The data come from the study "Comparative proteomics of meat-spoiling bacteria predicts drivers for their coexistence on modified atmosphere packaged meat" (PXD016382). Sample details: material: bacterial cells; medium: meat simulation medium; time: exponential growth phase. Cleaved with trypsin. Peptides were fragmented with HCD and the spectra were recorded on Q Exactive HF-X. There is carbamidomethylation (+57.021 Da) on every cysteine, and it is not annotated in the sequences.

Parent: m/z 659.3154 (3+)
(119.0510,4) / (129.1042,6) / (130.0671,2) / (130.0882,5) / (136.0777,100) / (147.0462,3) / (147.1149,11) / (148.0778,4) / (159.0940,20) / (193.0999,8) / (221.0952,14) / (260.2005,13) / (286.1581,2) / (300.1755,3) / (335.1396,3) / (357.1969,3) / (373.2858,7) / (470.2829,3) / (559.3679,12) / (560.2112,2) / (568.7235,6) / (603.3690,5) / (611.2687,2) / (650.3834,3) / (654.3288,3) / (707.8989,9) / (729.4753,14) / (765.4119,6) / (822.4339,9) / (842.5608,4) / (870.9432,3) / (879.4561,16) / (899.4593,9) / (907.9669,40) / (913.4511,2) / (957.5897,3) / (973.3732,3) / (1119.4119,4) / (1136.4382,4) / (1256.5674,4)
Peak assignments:
603.3690  y5
Best candidate: HDFEADSDDLDIPAFLR (prob. 60%)
Observed mass: 1974.924 Da